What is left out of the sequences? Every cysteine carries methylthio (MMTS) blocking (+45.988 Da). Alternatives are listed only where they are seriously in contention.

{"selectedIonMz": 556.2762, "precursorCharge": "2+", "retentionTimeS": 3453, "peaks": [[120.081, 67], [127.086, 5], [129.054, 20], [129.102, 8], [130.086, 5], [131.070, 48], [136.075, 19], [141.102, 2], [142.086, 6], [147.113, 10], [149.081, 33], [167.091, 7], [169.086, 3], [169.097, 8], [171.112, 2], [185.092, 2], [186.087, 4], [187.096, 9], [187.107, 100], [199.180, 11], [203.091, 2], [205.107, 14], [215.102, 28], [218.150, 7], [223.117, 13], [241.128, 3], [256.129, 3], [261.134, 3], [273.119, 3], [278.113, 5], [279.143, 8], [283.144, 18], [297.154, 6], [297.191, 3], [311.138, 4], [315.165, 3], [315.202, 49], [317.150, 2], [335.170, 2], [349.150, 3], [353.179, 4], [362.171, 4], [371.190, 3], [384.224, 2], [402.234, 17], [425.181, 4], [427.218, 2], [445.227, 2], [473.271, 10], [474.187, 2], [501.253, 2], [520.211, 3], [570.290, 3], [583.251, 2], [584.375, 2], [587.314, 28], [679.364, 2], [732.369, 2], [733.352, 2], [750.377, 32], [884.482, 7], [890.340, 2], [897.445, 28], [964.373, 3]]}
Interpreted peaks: y1 +K (147.113), y2 +A (218.150), y3 +P (315.202), y4 +S (402.234), y5 +A (473.271), y6 +N (587.314), y7 +Y (750.377), y8 +F (897.445), b2 +DV (215.102), b3 +F (362.171), y1-H2O (129.102), y1-NH3 (130.086), y3-H2O (297.191), y4-H2O (384.224), y6-NH3 (570.290), y7-H2O (732.369), y7-NH3 (733.352), a2 (187.107), internal PA-CO (141.102), internal PA (169.097), internal SP (185.092), internal NA (186.087), internal ASP (256.129), internal NAS (273.119), internal YN (278.113), internal FY-CO (283.144), internal FY (311.138), internal YNA (349.150), internal FYN (425.181), imm F (120.081), imm Y (136.075)
Rank 1: DVFYNASPAK
Estimated confidence: 0.99
PTMs: none; Theoretical neutral mass: 1110.5346 Da; Precursor mass error: +2.9 ppm; Bond coverage: 8 of 9; Protein match: AB hydrolase-1 domain-containing protein (AXG93_939s1410, A0A176VMU5); Order taken from the database: D1-V2

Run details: This sample is of Marchantia polymorpha origin. enzyme=trypsin. The mass spectrometer used was Orbitrap Exploris 480, with HCD as the fragmentation method.